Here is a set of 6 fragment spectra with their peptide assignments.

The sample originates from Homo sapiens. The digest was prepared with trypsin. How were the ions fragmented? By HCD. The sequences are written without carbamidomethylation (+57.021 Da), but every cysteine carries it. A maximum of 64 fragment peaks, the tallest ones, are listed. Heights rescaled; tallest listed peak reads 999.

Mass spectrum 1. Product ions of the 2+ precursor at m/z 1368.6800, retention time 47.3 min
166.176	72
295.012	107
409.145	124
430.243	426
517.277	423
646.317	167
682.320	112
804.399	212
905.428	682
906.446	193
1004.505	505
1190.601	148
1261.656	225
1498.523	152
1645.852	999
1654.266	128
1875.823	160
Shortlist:
- GTTATSAQANSTPTSVASVVTSAESPASR (good)
Chemical formula: C110H186N34O47
Matched peaks:
166.176	72	unassigned
295.012	107	unassigned
409.145	124	unassigned
430.243	426	y4
517.277	423	y5
646.317	167	y6
682.320	112	unassigned
804.399	212	y8
905.428	682	y9
906.446	193	unassigned
1004.505	505	y10
1190.601	148	y12
1261.656	225	y13
1498.523	152	unassigned
1645.852	999	y17
1654.266	128	unassigned
1875.823	160	unassigned

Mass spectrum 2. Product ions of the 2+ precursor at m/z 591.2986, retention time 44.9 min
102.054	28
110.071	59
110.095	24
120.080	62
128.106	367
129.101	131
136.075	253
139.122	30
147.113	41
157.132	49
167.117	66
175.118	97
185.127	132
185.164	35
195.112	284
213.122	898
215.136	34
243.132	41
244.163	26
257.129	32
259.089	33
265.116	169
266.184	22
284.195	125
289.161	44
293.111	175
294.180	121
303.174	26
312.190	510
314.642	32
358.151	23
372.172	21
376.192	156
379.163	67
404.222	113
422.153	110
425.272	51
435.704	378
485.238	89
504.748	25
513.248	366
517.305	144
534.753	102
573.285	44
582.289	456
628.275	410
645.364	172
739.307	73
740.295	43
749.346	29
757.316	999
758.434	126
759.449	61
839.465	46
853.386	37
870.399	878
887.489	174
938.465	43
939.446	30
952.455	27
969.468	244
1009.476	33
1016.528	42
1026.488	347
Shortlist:
- (+42.01)-LGVIEDHSNR (firm)
Chemical formula: C49H80N16O18
Matched peaks:
102.054	28	imm. E
110.071	59	imm. H
110.095	24	unassigned
120.080	62	unassigned
128.106	367	a1
129.101	131	unassigned
136.075	253	unassigned
139.122	30	unassigned
147.113	41	unassigned
157.132	49	unassigned
167.117	66	unassigned
175.118	97	y1
185.127	132	a2
185.164	35	unassigned
195.112	284	b2-H2O
213.122	898	b2
215.136	34	int(IE-CO)
243.132	41	int(IE)
244.163	26	unassigned
257.129	32	unassigned
259.089	33	unassigned
265.116	169	unassigned
266.184	22	unassigned
284.195	125	a3
289.161	44	y2
293.111	175	unassigned
294.180	121	b3-H2O
303.174	26	unassigned
312.190	510	b3
314.642	32	y5^2+
358.151	23	unassigned
372.172	21	unassigned
376.192	156	y3
379.163	67	y6^2+
404.222	113	unassigned
422.153	110	unassigned
425.272	51	b4
435.704	378	y7^2+
485.238	89	y8^2+
504.748	25	y9-H2O^2+
513.248	366	y4
517.305	144	unassigned
534.753	102	unassigned
573.285	44	unassigned
582.289	456	parent-H2O^2+
628.275	410	y5
645.364	172	unassigned
739.307	73	y6-H2O
740.295	43	y6-NH3
749.346	29	unassigned
757.316	999	y6
758.434	126	unassigned
759.449	61	unassigned
839.465	46	unassigned
853.386	37	unassigned
870.399	878	y7
887.489	174	unassigned
938.465	43	unassigned
939.446	30	unassigned
952.455	27	unassigned
969.468	244	y8
1009.476	33	unassigned
1016.528	42	unassigned
1026.488	347	y9

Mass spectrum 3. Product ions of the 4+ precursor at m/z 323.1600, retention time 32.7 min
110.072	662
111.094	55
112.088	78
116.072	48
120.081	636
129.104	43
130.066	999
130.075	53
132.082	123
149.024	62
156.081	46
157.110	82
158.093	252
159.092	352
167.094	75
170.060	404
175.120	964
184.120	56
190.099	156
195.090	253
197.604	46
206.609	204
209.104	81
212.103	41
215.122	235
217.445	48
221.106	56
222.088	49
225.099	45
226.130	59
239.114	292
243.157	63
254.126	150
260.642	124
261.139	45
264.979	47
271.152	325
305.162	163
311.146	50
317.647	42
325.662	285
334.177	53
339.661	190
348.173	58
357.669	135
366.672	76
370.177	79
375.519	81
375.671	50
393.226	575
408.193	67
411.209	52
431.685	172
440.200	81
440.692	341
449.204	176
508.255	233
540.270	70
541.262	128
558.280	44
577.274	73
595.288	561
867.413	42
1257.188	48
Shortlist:
- RNWTHSDAFR (firm)
Chemical formula: C56H80N20O16
Matched peaks:
110.072	662	imm. H
111.094	55	unassigned
112.088	78	imm. R-NH3
116.072	48	unassigned
120.081	636	imm. F
129.104	43	unassigned
130.066	999	unassigned
130.075	53	unassigned
132.082	123	unassigned
149.024	62	unassigned
156.081	46	unassigned
157.110	82	y1-H2O
158.093	252	y1-NH3
159.092	352	imm. W
167.094	75	unassigned
170.060	404	unassigned
175.120	964	y1
184.120	56	unassigned
190.099	156	unassigned
195.090	253	unassigned
197.604	46	unassigned
206.609	204	unassigned
209.104	81	y7^4+
212.103	41	unassigned
215.122	235	unassigned
217.445	48	unassigned
221.106	56	int(TH-H2O)
222.088	49	unassigned
225.099	45	int(HS)
226.130	59	unassigned
239.114	292	int(TH)
243.157	63	a2
254.126	150	b2-NH3
260.642	124	unassigned
261.139	45	unassigned
264.979	47	unassigned
271.152	325	b2
305.162	163	y2-NH3
311.146	50	unassigned
317.647	42	unassigned
325.662	285	unassigned
334.177	53	unassigned
339.661	190	b5-NH3^2+
348.173	58	b5^2+
357.669	135	y6-H2O^2+
366.672	76	y6^2+
370.177	79	unassigned
375.519	81	unassigned
375.671	50	unassigned
393.226	575	y3
408.193	67	y7-H2O^2+
411.209	52	unassigned
431.685	172	unassigned
440.200	81	unassigned
440.692	341	b7-NH3^2+
449.204	176	b7^2+
508.255	233	y4
540.270	70	b4-H2O
541.262	128	unassigned
558.280	44	b4
577.274	73	y5-H2O
595.288	561	y5
867.413	42	unassigned
1257.188	48	unassigned

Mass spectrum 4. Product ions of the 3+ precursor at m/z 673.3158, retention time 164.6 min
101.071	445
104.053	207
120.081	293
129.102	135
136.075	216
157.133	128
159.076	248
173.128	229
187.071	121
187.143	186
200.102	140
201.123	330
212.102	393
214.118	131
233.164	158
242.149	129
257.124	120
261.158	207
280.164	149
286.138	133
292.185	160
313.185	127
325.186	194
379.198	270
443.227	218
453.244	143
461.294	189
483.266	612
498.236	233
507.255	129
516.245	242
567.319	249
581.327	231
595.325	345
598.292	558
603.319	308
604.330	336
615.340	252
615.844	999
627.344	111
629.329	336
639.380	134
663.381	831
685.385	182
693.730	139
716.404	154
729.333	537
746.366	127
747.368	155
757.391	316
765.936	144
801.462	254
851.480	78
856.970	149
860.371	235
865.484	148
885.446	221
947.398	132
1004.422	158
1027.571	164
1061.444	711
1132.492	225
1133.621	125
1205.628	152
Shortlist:
- TPMSVLQQAGGSMMDGPGPR at M+1 (good)
Chemical formula: C82H137N25O28S3
Matched peaks:
101.071	445	imm. Q
104.053	207	imm. M
120.081	293	unassigned
129.102	135	unassigned
136.075	216	unassigned
157.133	128	unassigned
159.076	248	unassigned
173.128	229	unassigned
187.071	121	unassigned
187.143	186	unassigned
200.102	140	unassigned
201.123	330	unassigned
212.102	393	int(GPG)
214.118	131	unassigned
233.164	158	unassigned
242.149	129	unassigned
257.124	120	int(QAG)
261.158	207	unassigned
280.164	149	unassigned
286.138	133	unassigned
292.185	160	unassigned
313.185	127	unassigned
325.186	194	unassigned
379.198	270	unassigned
443.227	218	unassigned
453.244	143	unassigned
461.294	189	unassigned
483.266	612	y5
498.236	233	b5-H2O
507.255	129	unassigned
516.245	242	b5
567.319	249	unassigned
581.327	231	unassigned
595.325	345	unassigned
598.292	558	y6
603.319	308	unassigned
604.330	336	unassigned
615.340	252	unassigned
615.844	999	unassigned
627.344	111	unassigned
629.329	336	b6
639.380	134	unassigned
663.381	831	unassigned
685.385	182	unassigned
693.730	139	unassigned
716.404	154	unassigned
729.333	537	y7
746.366	127	unassigned
747.368	155	unassigned
757.391	316	b7
765.936	144	unassigned
801.462	254	unassigned
851.480	78	unassigned
856.970	149	unassigned
860.371	235	y8
865.484	148	unassigned
885.446	221	b8
947.398	132	y9
1004.422	158	y10
1027.571	164	unassigned
1061.444	711	y11
1132.492	225	y12
1133.621	125	unassigned
1205.628	152	unassigned

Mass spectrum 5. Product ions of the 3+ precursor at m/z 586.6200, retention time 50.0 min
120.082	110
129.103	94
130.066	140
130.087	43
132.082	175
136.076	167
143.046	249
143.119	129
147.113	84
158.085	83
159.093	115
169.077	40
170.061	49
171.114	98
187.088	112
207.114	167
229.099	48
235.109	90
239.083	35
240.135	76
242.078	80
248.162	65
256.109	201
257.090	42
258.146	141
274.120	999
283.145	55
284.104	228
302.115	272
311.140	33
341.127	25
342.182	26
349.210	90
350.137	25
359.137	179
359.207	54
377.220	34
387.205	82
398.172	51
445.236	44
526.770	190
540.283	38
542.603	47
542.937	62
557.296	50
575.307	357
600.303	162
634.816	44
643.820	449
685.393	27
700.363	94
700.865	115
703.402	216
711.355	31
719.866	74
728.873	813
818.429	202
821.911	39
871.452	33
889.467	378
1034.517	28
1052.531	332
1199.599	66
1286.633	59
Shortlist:
- N(+0.98)WGLSFYADKPETTK (firm)
Chemical formula: C81H116N18O26
Matched peaks:
120.082	110	imm. F
129.103	94	y1-H2O
130.066	140	unassigned
130.087	43	y1-NH3
132.082	175	unassigned
136.076	167	imm. Y
143.046	249	unassigned
143.119	129	int(GL-CO)
147.113	84	y1
158.085	83	unassigned
159.093	115	imm. W
169.077	40	unassigned
170.061	49	unassigned
171.114	98	int(GL)
187.088	112	unassigned
207.114	167	int(SF-CO)
229.099	48	unassigned
235.109	90	int(SF)
239.083	35	unassigned
240.135	76	int(GLS-H2O)
242.078	80	unassigned
248.162	65	y2
256.109	201	unassigned
257.090	42	unassigned
258.146	141	int(GLS)
274.120	999	a2
283.145	55	int(FY-CO)
284.104	228	b2-H2O
302.115	272	b2
311.140	33	int(FY)
341.127	25	b3-H2O
342.182	26	unassigned
349.210	90	y3
350.137	25	int(YAD)
359.137	179	b3
359.207	54	unassigned
377.220	34	unassigned
387.205	82	unassigned
398.172	51	int(SFY)
445.236	44	y8^2+
526.770	190	y9^2+
540.283	38	unassigned
542.603	47	unassigned
542.937	62	unassigned
557.296	50	y5-H2O
575.307	357	y5
600.303	162	y10^2+
634.816	44	y11-H2O^2+
643.820	449	y11^2+
685.393	27	y6-H2O
700.363	94	y12^2+
700.865	115	y12^2+ isotope
703.402	216	y6
711.355	31	unassigned
719.866	74	y13-H2O^2+
728.873	813	y13^2+
818.429	202	y7
821.911	39	y14^2+
871.452	33	y8-H2O
889.467	378	y8
1034.517	28	y9-H2O
1052.531	332	y9
1199.599	66	y10
1286.633	59	y11

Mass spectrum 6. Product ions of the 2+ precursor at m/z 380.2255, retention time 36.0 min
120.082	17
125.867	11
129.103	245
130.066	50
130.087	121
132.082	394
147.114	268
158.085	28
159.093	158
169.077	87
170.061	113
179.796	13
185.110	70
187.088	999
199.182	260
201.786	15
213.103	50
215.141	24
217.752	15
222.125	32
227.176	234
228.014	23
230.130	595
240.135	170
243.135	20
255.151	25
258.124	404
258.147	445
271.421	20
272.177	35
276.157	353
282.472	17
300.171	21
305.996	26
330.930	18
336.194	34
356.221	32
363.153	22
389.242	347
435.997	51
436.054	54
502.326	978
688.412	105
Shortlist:
- AWLLEK (firm)
Chemical formula: C37H58N8O9
Matched peaks:
120.082	17	unassigned
125.867	11	unassigned
129.103	245	y1-H2O
130.066	50	unassigned
130.087	121	y1-NH3
132.082	394	unassigned
147.114	268	y1
158.085	28	unassigned
159.093	158	imm. W
169.077	87	unassigned
170.061	113	unassigned
179.796	13	unassigned
185.110	70	unassigned
187.088	999	unassigned
199.182	260	int(LL-CO)
201.786	15	unassigned
213.103	50	unassigned
215.141	24	int(LE-CO)
217.752	15	unassigned
222.125	32	unassigned
227.176	234	int(LL)
228.014	23	unassigned
230.130	595	a2
240.135	170	unassigned
243.135	20	int(LE)
255.151	25	unassigned
258.124	404	b2
258.147	445	y2-H2O
271.421	20	unassigned
272.177	35	int(WL-CO)
276.157	353	y2
282.472	17	unassigned
300.171	21	int(WL)
305.996	26	unassigned
330.930	18	unassigned
336.194	34	y5-NH3^2+
356.221	32	int(LLE)
363.153	22	unassigned
389.242	347	y3
435.997	51	unassigned
436.054	54	unassigned
502.326	978	y4
688.412	105	y5